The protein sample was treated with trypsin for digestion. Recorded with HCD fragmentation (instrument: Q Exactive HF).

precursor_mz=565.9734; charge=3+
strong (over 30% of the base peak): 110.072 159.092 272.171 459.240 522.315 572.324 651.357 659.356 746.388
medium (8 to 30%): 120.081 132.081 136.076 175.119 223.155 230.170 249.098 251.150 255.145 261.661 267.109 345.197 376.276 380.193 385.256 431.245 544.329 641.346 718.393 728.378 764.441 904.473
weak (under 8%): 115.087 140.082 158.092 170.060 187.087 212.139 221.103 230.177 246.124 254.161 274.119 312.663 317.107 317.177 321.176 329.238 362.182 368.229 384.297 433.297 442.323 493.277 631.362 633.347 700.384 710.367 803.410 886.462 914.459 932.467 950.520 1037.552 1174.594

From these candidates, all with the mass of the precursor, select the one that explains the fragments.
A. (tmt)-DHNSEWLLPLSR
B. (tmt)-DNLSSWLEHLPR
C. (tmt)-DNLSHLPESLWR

(tmt)-DNLSSWLEHLPR, labeled B.

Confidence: very strong
Peak assignments:
110.07	imm H
158.09	y1-17
159.09	imm W
175.12	y1
223.16	internal HL-28
230.17	whole tag
246.12	internal SW-28
249.10	internal EH-18
251.15	internal HL
254.16	y2-18
255.15	y2-17
261.66	y4^2
267.11	internal EH
272.17	y2
274.12	internal SW
317.18	y5-18^2
345.20	b1
362.18	internal LEH-18
368.23	y3-17
380.19	internal LEH
385.26	y3
431.25	a2
459.24	b2
493.28	internal LEHL
522.32	y4
544.33	a3
572.32	b3
631.36	a4
633.35	y5-18
641.35	b4-18
651.36	y5
659.36	b4
718.39	a5
728.38	b5-18
746.39	b5
764.44	y6
904.47	a6
914.46	b6-18
932.47	b6
950.52	y7
1037.55	y8
1174.59	b8